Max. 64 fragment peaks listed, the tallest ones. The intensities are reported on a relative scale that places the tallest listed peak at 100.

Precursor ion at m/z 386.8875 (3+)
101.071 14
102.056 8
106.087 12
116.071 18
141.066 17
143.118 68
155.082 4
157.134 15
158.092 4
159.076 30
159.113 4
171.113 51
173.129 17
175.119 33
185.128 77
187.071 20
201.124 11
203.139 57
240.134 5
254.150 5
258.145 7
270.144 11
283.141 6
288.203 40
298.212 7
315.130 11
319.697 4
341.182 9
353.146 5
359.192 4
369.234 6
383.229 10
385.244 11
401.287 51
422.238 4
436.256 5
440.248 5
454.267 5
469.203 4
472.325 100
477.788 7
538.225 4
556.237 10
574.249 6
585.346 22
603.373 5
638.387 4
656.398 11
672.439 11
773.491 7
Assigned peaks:
imm. Q: 101.071
imm. E: 102.056
y(1)-NH3: 158.092
a(2): 159.076
y(1): 175.119
b(2): 187.071
y(2): 288.203
internal-LAI: 298.212
b(3): 315.130
internal-SLAI: 385.244
y(3): 401.287
b(5)-H2O: 469.203
y(4): 472.325
y(9)-H2O++: 477.788
b(6)-H2O: 556.237
b(6): 574.249
y(6): 672.439
y(7): 773.491
Top hit: GEQATSLAILR - very high
Elemental formula: C49H87N15O17 | Calculated monoisotopic mass: 1157.6404 Da | Error: +0.2 ppm | From protein: Potassium voltage-gated channel subfamily A member 1 (Kcna1, P16388) | Location: 282-292 | Neutral mass: 1157.641 Da

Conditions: Sample organism: Mus musculus. Recorded for this sample: material: brain. Digest: trypsin. Instrument: Q Exactive.